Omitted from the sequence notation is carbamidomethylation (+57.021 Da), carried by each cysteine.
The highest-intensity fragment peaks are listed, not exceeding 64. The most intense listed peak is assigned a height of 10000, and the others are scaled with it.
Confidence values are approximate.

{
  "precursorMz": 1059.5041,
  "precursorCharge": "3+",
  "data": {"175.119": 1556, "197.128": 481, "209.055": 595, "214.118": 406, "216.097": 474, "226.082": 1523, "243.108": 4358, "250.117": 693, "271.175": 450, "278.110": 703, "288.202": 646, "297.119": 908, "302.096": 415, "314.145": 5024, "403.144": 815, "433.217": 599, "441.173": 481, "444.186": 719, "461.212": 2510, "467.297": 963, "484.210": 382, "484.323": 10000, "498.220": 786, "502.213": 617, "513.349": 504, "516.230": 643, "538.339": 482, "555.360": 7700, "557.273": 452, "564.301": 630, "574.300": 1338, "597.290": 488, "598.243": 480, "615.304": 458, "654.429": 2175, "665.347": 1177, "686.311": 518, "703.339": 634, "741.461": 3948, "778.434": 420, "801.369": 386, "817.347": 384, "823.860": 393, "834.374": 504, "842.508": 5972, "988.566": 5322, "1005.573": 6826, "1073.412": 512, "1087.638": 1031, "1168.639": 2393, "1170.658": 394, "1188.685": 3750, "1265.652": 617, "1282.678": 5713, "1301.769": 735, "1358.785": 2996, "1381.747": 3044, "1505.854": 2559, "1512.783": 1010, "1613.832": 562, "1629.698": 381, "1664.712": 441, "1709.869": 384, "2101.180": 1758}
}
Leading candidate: NQAFIEMNTEEAANTMVNYYTSVAPVLR [99%]
Modifications: none
Calculated monoisotopic mass: 3175.4954 Da
Matched intensity: 72%
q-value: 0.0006
Measured neutral mass: 3175.490 Da
Order not fixed by the main ion series: N1-Q2, N8-N14, P25-V26
Fragment matches: y1 (175.119); y2 (288.202); y4 (484.323); y5 (555.360); y6 (654.429); y7 (741.461); y8 (842.508); y9 (1005.573); y10 (1168.639); y11 (1282.678); y12 (1381.747); y13 (1512.783); y14 (1613.832); b2 (243.108); b3 (314.145); b4 (461.212); b5 (574.300); b6 (703.339); b7 (834.374); b15 (1664.712); y2-NH3 (271.175); y4-NH3 (467.297); y5-NH3 (538.339); y11-NH3 (1265.652); y15-H2O (1709.869); b2-NH3 (226.082); b3-NH3 (297.119); b4-NH3 (444.186); b5-NH3 (557.273); b6-NH3 (686.311); b7-NH3 (817.347); a4 (433.217); internal-PV (197.128); internal-VN (214.118); internal-NT (216.097); internal-NYY (441.173)

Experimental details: The sample under study is from Cricetulus griseus. The digesting enzyme was trypsin. Acquisition was done on Q Exactive HF. Note that fragments of known charge are reported as if singly charged.